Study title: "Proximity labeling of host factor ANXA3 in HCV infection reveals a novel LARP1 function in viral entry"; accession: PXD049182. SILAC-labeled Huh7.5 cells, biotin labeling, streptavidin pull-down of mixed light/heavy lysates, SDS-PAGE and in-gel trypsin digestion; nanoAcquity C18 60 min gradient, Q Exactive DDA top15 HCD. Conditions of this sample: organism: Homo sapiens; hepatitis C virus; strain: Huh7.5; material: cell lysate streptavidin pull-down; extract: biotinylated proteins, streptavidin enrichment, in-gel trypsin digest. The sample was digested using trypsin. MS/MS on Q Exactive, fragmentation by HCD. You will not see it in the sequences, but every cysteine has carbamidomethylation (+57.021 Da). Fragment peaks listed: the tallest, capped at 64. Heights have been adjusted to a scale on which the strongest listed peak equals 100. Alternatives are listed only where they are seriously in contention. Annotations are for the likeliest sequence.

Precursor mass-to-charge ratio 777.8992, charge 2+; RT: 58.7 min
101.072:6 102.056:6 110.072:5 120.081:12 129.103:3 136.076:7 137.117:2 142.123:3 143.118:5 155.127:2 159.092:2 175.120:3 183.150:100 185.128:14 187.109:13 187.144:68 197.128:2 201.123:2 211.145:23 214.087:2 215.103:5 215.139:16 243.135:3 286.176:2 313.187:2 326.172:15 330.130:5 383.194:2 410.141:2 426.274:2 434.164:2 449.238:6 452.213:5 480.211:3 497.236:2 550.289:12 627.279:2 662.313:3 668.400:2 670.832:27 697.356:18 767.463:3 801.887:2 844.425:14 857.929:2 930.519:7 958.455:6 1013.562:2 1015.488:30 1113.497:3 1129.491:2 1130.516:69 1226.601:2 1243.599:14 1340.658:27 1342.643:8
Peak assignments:
mz,ion
183.150,int IP-CO
1130.516,y9
187.144,a2
1015.488,y8
670.832,y11++
1340.658,y11
211.145,int IP
697.356,y5
215.139,b2
326.172,int PID
1243.599,y10
185.128,y1
844.425,y6
120.081,immonium F
550.289,y4
136.076,immonium Y
449.238,y3
1113.497,y9-NH3
662.313,y11-NH3++
286.176,y2
497.236,int PIDGN
383.194,int PIDG
197.128,b2-H2O
Shortlist:
1. TIPIDGNFFTYTR[Label:13C(6)15N(4)] | very strong
Mods: a heavy SILAC label on R13
Calculated monoisotopic mass: 1553.7754 Da
Mass error: +5.5 ppm
Intensity explained: 81%
Cleavages seen: 10 of 12
From protein: Aldehyde dehydrogenase 1A1 (ALDH1A1, P00352)
Location: 144-156
Precursor neutral mass: 1553.784 Da